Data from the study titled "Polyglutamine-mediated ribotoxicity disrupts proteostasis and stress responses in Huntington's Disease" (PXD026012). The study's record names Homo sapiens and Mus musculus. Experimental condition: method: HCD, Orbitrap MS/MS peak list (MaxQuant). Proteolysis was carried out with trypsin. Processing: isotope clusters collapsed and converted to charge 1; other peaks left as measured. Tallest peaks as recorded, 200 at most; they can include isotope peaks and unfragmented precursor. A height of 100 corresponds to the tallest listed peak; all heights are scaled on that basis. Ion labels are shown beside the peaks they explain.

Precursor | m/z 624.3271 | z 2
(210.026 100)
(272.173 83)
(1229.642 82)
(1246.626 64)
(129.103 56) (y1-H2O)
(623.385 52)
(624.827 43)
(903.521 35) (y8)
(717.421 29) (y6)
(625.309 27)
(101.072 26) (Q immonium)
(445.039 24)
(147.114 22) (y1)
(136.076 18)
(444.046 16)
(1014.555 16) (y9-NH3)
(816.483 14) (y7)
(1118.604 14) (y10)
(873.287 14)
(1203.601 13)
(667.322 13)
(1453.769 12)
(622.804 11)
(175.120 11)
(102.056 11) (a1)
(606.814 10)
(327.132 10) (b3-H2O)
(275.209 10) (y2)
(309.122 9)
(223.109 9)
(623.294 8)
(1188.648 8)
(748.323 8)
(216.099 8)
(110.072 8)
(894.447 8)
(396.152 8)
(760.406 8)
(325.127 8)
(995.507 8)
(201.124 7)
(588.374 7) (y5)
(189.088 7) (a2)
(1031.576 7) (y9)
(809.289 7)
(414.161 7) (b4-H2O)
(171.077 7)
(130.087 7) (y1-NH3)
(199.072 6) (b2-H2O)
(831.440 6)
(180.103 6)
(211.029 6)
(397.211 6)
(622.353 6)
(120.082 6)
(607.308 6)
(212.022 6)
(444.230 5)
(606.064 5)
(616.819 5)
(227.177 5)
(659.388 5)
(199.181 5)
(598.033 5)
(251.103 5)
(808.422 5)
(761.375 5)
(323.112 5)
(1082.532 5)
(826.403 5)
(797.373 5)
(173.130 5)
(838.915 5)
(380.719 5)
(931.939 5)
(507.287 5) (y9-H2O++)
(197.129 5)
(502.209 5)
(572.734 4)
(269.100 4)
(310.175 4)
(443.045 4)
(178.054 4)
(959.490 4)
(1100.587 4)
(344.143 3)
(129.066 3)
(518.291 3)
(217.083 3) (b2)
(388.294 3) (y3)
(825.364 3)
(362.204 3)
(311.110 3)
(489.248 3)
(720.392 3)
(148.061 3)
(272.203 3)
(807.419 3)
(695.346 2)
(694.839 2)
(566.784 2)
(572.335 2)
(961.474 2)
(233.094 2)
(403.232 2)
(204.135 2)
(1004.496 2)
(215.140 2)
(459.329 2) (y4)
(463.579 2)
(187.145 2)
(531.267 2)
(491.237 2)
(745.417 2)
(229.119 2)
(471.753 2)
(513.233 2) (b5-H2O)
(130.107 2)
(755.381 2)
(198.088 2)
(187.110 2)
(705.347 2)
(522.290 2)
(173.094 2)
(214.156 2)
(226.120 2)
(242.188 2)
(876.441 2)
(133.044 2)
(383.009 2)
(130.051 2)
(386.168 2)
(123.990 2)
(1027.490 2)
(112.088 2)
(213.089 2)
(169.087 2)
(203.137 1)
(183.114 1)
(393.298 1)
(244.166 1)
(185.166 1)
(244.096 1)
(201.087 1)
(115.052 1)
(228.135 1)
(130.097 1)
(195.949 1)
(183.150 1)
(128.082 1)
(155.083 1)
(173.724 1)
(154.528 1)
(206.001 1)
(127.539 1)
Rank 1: ESQSVEEALKK
Conf.: 0.99
Mods: none
Calculated monoisotopic mass: 1246.6405 Da
Precursor error: -0.7 ppm
Matched intensity: 23%
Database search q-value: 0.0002